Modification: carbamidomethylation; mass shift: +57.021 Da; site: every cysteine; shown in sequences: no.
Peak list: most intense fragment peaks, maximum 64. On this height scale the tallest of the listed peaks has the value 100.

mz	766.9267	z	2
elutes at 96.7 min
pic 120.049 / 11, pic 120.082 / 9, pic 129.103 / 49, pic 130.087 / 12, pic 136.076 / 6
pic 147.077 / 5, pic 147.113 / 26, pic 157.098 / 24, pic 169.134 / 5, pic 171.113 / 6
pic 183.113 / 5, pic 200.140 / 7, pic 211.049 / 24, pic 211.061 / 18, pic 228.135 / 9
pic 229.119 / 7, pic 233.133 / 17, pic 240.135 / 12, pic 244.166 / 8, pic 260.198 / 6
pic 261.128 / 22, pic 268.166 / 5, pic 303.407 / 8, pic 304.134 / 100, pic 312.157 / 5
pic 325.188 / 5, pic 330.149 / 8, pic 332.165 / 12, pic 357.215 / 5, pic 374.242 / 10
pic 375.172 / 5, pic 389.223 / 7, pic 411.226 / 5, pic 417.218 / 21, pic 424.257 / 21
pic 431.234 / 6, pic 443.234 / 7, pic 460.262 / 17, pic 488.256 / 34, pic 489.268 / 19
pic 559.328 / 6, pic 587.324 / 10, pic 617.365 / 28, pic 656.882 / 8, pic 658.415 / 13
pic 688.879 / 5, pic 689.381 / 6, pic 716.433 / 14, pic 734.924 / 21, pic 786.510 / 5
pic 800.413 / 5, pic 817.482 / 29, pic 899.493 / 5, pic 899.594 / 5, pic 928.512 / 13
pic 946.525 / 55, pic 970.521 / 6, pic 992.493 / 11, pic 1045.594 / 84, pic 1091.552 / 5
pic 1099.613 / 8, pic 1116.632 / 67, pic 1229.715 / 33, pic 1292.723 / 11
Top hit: GVM(ox)LAVETVKDNLK, probability 99%
Modified residues: oxidation on M3; Precursor error: +7.1 ppm; Backbone bonds with an ion: 12 of 13; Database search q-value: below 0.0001; Protein: Heat shock protein 60A (Hsp60A, O02649); Position in protein: 139-152; Organism: Drosophila melanogaster; Observed mass: 1531.839 Da
Identified fragments:
304.134  b_3
1045.594  y_9
1116.632  y_10
946.525  y_8
129.103  a_2
488.256  b_5
1229.715  y_11
817.482  y_7
617.365  y_5
147.113  y_1
157.098  b_2
261.128  internal M(ox)L
417.218  b_4
734.924  p-CH4SO++
424.257  b_5-CH4SO
489.268  y_4
460.262  a_5
233.133  internal M(ox)L-CO
716.433  y_6
928.512  y_8-H2O
332.165  internal M(ox)LA
130.087  y_1-NH3
240.135  b_3-CH4SO
374.242  y_3
587.324  b_6
228.135  internal NL
1099.613  y_10-NH3
656.882  y_12-CH4SO++
229.119  internal VE
200.140  internal NL-CO
389.223  a_4
260.198  y_2
559.328  a_6
689.381  y_12++ iso1
431.234  internal VM(ox)LA
171.113  internal AV
688.879  y_12++
357.215  y_3-NH3

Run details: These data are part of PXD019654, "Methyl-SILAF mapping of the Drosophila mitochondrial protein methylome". Taxonomy: Drosophila melanogaster. The digestion used trypsin. These are HCD spectra.